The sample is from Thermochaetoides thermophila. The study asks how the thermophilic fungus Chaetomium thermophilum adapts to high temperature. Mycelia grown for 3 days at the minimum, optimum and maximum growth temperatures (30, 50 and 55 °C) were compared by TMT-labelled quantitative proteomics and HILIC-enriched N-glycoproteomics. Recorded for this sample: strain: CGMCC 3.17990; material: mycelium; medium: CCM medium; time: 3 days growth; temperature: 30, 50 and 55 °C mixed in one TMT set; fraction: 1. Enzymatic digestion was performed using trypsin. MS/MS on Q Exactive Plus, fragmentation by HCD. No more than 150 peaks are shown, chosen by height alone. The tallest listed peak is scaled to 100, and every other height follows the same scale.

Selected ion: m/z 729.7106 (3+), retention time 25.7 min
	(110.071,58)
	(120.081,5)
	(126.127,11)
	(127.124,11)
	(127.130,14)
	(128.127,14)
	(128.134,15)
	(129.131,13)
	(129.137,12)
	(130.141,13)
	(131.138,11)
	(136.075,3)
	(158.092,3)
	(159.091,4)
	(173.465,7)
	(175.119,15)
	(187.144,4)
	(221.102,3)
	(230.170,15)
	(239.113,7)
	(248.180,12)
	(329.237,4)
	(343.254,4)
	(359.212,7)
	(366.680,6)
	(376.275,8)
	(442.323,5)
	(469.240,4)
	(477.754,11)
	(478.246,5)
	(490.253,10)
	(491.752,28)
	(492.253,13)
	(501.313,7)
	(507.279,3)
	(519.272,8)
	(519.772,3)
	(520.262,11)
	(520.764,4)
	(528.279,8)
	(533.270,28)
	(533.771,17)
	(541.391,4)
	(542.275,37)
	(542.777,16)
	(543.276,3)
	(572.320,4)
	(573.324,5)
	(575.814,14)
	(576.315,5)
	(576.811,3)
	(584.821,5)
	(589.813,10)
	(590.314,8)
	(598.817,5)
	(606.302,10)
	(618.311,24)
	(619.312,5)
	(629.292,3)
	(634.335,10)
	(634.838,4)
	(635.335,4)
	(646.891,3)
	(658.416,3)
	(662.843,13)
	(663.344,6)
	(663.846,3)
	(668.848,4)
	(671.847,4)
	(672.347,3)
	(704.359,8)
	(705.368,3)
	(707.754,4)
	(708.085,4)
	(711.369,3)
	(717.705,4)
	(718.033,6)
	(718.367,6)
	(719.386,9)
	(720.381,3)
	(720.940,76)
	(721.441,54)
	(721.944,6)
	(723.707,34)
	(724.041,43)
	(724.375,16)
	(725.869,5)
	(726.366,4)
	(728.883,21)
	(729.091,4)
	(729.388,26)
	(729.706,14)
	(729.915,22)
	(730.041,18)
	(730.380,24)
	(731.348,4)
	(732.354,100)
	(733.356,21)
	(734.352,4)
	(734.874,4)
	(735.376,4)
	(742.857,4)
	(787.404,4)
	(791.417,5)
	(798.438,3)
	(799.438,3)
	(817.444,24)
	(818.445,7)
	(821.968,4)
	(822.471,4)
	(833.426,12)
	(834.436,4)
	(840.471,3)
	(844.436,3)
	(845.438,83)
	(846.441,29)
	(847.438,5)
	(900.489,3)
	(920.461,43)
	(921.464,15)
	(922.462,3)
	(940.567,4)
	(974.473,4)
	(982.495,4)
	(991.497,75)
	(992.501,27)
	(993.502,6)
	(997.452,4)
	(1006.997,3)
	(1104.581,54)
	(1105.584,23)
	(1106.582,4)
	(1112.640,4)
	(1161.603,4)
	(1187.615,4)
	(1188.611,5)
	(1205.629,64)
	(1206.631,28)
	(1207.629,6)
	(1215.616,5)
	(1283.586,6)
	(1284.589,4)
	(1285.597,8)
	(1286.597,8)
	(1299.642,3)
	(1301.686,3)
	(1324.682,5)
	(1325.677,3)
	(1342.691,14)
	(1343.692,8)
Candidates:
1. [TMT6plex]-EMQNIHTIASNLQTMAR, secure
Mods: a TMT 6/10/11-plex tag on the N-terminus
Molecular formula: C88[13C]4H156N27[15N]O29S2
Theoretical neutral mass: 2186.1139 Da
Precursor error: -1.8 ppm
Explained intensity: 73%
Backbone bonds with an ion: 14 of 16
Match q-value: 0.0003
Taxon: Chaetomium thermophilum
Assignments:
* 175.12 = y1
* 478.25 = y4
* 606.30 = y5
* 719.39 = y6
* 833.43 = y7
* 920.46 = y8
* 991.50 = y9
* 1104.58 = y10
* 1205.63 = y11
* 1342.69 = y12
* 671.85 = y12++
* 359.21 = b1
* 490.25 = b2
* 618.31 = b3
* 732.35 = b4
* 845.44 = b5
* 982.50 = b6
* 491.75 = b6++
* 542.28 = b7++
* 598.82 = b8++
* 634.34 = b9++
* 734.87 = b11++
* 791.42 = b12++
* 1007.00 = b16++
* 158.09 = y1-NH3
* 974.47 = y9-NH3
* 1187.62 = y11-H2O
* 1188.61 = y11-NH3
* 1324.68 = y12-H2O
* 662.84 = y12-H2O++
* 533.27 = b7-H2O++
* 589.81 = b8-H2O++
* 668.85 = b10-H2O++
* 725.87 = b11-H2O++
* 704.36 = a4
* 817.44 = a5
* 723.71 = prec-H2O+++
* 729.71 = prec+++
* 221.10 = int(HT-H2O)
* 239.11 = int(HT)
* 110.07 = H immonium
* 230.17 = whole tag
* 126.13 = reporter
* 127.12 = reporter
* 127.13 = reporter
* 128.13 = reporter
* 128.13 = reporter
* 129.13 = reporter
* 129.14 = reporter
* 130.14 = reporter
* 131.14 = reporter
* 492.25 = b6++ isotope
* 533.77 = b7-H2O++ isotope
* 542.78 = b7++ isotope
* 543.28 = b7++ 2nd isotope
* 590.31 = b8-H2O++ isotope
* 619.31 = b3 isotope
* 634.84 = b9++ isotope
* 635.34 = b9++ 2nd isotope
* 663.34 = y12-H2O++ isotope
* 663.85 = y12-H2O++ 2nd isotope
* 672.35 = y12++ isotope
* 705.37 = a4 isotope
* 724.04 = prec-H2O+++ isotope
* 724.38 = prec-H2O+++ 2nd isotope
* 726.37 = b11-H2O++ isotope
* 730.04 = prec+++ isotope
* 730.38 = prec+++ 2nd isotope
* 733.36 = b4 isotope
* 735.38 = b11++ isotope
* 818.45 = a5 isotope
* 834.44 = y7 isotope
* 846.44 = b5 isotope
* 847.44 = b5 2nd isotope
* 921.46 = y8 isotope
* 922.46 = y8 2nd isotope
* 992.50 = y9 isotope
* 993.50 = y9 2nd isotope
* 1105.58 = y10 isotope
* 1106.58 = y10 2nd isotope
* 1206.63 = y11 isotope
* 1207.63 = y11 2nd isotope
* 1325.68 = y12-H2O isotope
* 1343.69 = y12 isotope